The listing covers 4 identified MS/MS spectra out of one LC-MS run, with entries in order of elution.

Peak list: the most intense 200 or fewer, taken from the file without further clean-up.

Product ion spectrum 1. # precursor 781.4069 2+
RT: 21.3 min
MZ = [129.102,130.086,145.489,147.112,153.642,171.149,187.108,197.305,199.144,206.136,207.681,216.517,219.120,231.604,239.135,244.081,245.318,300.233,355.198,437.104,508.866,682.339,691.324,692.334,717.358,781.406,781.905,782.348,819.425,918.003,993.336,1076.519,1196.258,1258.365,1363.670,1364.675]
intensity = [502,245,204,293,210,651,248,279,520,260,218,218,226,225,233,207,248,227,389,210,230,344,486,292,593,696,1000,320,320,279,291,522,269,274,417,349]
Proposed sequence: VVSSIEQKAAEGSEK - 90%
Mods: none | Chemical formula: C65H112N18O26 | Calculated monoisotopic mass: 1560.7995 Da | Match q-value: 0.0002 | Protein's organism: Sparus aurata
Identified fragments:
ion	m/z
y_1	147.112
y_7	691.324
y_8	819.425
y_10	1076.519
y_13	1363.670
y_13(2+)	682.339
b_2	199.144
y_1-H2O	129.102
y_1-NH3	130.086
b_4-H2O	355.198
a_2	171.149
precursor(2+)	781.406
int. VS	187.108
y_7 13C	692.334
precursor(2+) 13C	781.905
y_13 13C	1364.675

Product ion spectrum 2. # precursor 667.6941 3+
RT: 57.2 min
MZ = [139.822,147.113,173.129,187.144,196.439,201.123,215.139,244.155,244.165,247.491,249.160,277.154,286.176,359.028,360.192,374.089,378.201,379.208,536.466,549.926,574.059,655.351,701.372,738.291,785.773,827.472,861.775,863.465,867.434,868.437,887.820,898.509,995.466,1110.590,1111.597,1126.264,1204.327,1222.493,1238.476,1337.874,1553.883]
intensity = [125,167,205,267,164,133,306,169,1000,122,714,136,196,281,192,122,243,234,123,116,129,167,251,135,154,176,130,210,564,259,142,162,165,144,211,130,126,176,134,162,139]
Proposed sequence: LYTLALTDPDAPSRKDPK - 90%
Mods: none | Chemical formula: C89H145N23O29 | Calculated monoisotopic mass: 2000.0579 Da | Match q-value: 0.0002 | Protein's organism: Sparus aurata
Identified fragments:
ion	m/z
y_1	147.113
y_2	244.165
y_7	827.472
y_8	898.509
y_10	1110.590
b_2	277.154
b_3	378.201
b_3-H2O	360.192
a_2	249.160
int. TLA	286.176

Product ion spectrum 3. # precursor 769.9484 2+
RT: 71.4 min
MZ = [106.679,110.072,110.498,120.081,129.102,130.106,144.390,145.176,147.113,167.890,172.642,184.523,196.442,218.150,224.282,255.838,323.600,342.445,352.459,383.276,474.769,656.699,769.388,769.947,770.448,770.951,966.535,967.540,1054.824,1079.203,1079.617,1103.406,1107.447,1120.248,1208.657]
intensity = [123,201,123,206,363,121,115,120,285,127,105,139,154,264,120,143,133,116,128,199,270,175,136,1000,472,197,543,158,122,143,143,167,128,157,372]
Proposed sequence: RLIPGAGATEIELAK - 90%
Mods: none | Chemical formula: C68H119N19O21 | Calculated monoisotopic mass: 1537.8828 Da | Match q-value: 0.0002 | Protein's organism: Sparus aurata
Identified fragments:
ion	m/z
y_1	147.113
y_2	218.150
b_3	383.276
b_10	966.535
b_11	1079.617
b_12	1208.657
y_1-H2O	129.102
b_10-H2O(2+)	474.769
precursor(2+)	769.947
precursor(2+) 13C	770.448
precursor(2+) 13C2	770.951
b_10 13C	967.540

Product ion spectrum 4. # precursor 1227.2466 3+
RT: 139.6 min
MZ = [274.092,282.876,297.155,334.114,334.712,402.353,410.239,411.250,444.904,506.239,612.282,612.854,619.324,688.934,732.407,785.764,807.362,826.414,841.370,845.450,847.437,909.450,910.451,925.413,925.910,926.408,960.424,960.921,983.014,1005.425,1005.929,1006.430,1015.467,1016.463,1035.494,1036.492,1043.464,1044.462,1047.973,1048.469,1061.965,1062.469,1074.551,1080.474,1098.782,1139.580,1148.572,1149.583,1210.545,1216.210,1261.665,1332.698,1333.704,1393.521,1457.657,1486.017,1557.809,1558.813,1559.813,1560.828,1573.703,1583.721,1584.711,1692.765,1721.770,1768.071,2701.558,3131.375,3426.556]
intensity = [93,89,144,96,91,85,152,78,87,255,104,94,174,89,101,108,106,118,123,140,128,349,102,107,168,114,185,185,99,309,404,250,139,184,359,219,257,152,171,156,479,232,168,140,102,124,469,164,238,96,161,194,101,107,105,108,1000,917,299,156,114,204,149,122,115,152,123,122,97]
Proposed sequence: AIIDC[+57.0215]GFEHPSEVQHEC[+57.0215]IPQAILGMDILC[+57.0215]QAK - 90%
Mods: carbamidomethylation on C5, carbamidomethylation on C17 and carbamidomethylation on C29 | Chemical formula: C158H251N43O50S4 | Calculated monoisotopic mass: 3678.7303 Da | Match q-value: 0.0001 | Protein's organism: Sparus aurata
Identified fragments:
ion	m/z
y_4	506.239
y_5	619.324
y_6	732.407
y_7	847.437
y_9	1035.494
y_10	1148.572
y_11	1261.665
y_12	1332.698
y_14	1557.809
b_9	1043.464
b_14	1583.721
b_16(2+)	925.413
b_17(2+)	1005.425
b_18(2+)	1061.965
b_6-H2O	612.282
a_9	1015.467
int. PQA	297.155
int. IPQA	410.239
b_16(2+) 13C	925.910
b_16(2+) 13C2	926.408
b_17(2+) 13C	1005.929
b_17(2+) 13C2	1006.430
y_9 13C	1036.492
b_9 13C	1044.462
b_18(2+) 13C	1062.469
y_10 13C	1149.583
y_12 13C	1333.704
y_14 13C	1558.813
y_14 13C2	1559.813
y_14 13C3	1560.828

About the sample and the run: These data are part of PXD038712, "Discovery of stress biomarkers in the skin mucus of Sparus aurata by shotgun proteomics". The material is from Sparus aurata. The sample: material: skin mucus; treatment: hypoxia. Proteolytic enzyme: trypsin. The spectra were recorded on Q Exactive.